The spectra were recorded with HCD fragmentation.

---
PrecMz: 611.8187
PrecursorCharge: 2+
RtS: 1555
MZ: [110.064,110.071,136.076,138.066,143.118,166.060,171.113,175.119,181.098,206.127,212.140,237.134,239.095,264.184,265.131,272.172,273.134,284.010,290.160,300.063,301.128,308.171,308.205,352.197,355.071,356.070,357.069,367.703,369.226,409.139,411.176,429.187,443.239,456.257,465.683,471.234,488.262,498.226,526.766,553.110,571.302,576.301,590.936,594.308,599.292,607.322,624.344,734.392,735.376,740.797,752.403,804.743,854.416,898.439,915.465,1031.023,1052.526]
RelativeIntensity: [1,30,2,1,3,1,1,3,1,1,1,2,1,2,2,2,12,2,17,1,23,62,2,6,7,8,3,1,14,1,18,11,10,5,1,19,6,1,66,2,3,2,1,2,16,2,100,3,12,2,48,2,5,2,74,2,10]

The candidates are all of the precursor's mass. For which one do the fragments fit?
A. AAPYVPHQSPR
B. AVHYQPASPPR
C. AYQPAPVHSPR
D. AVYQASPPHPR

B, i.e. AVHYQPASPPR. Count the b and y ions that match: 3 for A, 15 for B, 3 for C and 6 for D.

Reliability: almost certain
Matched peaks:
110.071  H immonium
136.076  Y immonium
143.118  a2+
171.113  b2+
175.119  y1+
237.134  VH internal
272.172  y2+
273.134  HY-CO internal
290.160  b3-H2O+
301.128  HY internal
308.171  b3+
352.197  y3-NH3+
367.703  y7-H2O++
369.226  y3+
429.187  HYQ internal
443.239  a4+
456.257  y4+
471.234  b4+
526.766  y9++
571.302  a5+
576.301  y10++
599.292  b5+
607.322  y6-NH3+
624.344  y6+
734.392  y7-H2O+
735.376  y7-NH3+
752.403  y7+
854.416  b8+
898.439  y8-NH3+
915.465  y8+
1052.526  y9+